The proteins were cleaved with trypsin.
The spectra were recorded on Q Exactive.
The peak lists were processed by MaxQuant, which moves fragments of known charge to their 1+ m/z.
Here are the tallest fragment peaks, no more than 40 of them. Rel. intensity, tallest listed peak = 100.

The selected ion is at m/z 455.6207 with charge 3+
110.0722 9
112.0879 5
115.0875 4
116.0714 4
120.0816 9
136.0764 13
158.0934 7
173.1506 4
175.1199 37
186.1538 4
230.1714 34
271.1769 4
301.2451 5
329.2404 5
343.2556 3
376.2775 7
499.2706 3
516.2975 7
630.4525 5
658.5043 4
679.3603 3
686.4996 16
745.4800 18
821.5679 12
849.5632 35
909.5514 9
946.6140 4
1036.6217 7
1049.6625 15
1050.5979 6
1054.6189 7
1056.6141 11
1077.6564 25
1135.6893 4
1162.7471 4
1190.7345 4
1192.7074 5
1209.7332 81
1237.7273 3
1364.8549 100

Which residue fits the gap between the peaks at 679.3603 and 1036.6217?
The interval measures 357.2614 and matches lysine (K) with a TMT 6/10/11-plex tag, residue mass 357.2579.

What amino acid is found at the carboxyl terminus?
Arginine [R].

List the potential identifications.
{"[TMT6plex]-VK[TMT6plex]YPMIR": "99%"}

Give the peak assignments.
[(175.1199, "y_1+"), (516.2975, "y_4+"), (679.3603, "y_5+"), (1036.6217, "y_6+"), (329.2404, "b_1+"), (686.4996, "b_2+"), (849.5632, "b_3+"), (946.6140, "b_4+"), (1077.6564, "b_5+"), (1190.7345, "b_6+"), (158.0934, "y_1-NH3+"), (271.1769, "y_2-NH3+"), (499.2706, "y_4-NH3+"), (301.2451, "a_1+"), (658.5043, "a_2+"), (821.5679, "a_3+"), (1049.6625, "a_5+"), (1162.7471, "a_6+"), (1364.8549, "precursor+"), (112.0879, "immonium R-NH3"), (136.0764, "immonium Y"), (230.1714, "whole tag")]

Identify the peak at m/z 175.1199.
m/z 175.1199: y_1+, the last residue (R), charge 1+.

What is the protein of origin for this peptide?
nitrate reductase (quinone) (narG, Q7WX72), residues 109 to 115; number of other genes with the same peptide: 1.